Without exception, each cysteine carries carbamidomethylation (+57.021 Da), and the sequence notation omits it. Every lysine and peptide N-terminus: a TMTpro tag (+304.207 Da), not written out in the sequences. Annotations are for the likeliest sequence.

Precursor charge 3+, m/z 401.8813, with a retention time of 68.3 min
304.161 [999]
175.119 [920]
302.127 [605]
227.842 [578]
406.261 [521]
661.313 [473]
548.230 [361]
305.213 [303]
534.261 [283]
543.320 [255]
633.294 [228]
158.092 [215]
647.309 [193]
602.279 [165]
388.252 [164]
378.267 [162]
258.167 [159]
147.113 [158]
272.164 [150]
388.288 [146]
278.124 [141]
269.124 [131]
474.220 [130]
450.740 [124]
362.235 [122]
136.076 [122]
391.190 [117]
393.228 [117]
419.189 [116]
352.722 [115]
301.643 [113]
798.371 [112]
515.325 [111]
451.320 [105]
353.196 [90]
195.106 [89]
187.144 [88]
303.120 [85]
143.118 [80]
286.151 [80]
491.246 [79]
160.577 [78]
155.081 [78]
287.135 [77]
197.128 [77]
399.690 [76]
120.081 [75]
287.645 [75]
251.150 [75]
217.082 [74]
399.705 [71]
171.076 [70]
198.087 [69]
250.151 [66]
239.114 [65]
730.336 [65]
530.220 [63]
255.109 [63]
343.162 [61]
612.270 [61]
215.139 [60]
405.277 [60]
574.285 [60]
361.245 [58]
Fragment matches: 175.119 y(1)+, 304.161 y(2)+, 419.189 y(3)+, 548.230 y(4)+, 661.313 y(5)+, 798.371 y(6)+, 399.690 y(6)++, 406.261 b(1)+, 543.320 b(2)+, 272.164 b(2)++, 393.228 b(4)++, 450.740 b(5)++, 158.092 y(1)-NH3+, 286.151 y(2)-H2O+, 287.135 y(2)-NH3+, 530.220 y(4)-H2O+, 378.267 a(1)+, 515.325 a(2)+, 251.150 HL internal, 305.213 whole tag
Leading candidate: THLEDER - 99%
PTMs: only the fixed ones | Theoretical neutral mass: 1202.6216 Da | Precursor error: +0.4 ppm | Cleavages seen: 6 of 6 | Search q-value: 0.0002 | From protein: RecQ-like DNA helicase BLM (BLM, P54132) | Organism: Homo sapiens | Precursor neutral mass: 1202.622 Da | Order not shown by the fragments: none

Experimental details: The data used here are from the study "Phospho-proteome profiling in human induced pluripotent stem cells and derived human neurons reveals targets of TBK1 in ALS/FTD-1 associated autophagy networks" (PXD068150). This one is from Homo sapiens. Experimental condition: method: TMTpro 18-plex, Orbitrap HCD MS2. Proteolytic enzyme: trypsin. Fragmentation: HCD.